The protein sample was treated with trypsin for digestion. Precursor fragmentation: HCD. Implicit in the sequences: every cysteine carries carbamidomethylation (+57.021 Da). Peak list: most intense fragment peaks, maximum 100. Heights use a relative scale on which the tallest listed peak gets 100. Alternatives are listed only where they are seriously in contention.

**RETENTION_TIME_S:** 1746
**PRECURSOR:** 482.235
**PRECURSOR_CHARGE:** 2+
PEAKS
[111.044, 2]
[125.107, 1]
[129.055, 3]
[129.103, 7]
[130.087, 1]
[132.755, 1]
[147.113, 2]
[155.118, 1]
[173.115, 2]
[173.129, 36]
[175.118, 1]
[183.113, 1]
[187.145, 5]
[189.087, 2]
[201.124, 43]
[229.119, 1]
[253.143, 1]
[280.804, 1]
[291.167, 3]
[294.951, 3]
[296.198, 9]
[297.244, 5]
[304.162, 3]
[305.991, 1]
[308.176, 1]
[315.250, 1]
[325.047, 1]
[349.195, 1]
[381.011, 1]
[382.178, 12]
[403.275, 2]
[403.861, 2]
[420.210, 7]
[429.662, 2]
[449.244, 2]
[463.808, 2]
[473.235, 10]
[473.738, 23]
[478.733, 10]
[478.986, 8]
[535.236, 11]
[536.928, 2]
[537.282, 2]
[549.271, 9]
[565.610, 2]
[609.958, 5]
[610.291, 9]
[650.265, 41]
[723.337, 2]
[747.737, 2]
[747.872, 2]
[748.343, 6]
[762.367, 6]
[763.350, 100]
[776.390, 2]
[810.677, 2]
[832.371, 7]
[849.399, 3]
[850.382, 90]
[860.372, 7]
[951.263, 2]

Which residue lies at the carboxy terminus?
K, that is, lysine.

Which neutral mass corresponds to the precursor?
962.455 Da, obtained as 2 × (m/z − 1.00728).

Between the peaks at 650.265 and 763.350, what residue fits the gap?
Here the gap is 113.085, a match for leucine or isoleucine (L/I) with its residue mass of 113.084.

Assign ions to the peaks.
147.11  y(1) +K
291.17  y(3) +GS
420.21  y(4) +E
535.24  y(5) +N(deam)
650.27  y(6) +D
763.35  y(7) +L
382.18  y(7)++
850.38  y(8) +S
201.12  b(2) +LS
129.10  y(1)-H2O
130.09  y(1)-NH3
832.37  y(8)-H2O
183.11  b(2)-H2O
296.20  b(3)-H2O
173.13  a(2)
473.24  prec-H2O++
229.12  LD internal

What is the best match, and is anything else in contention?
LSLDN(deam)EGSK
Confidence: very high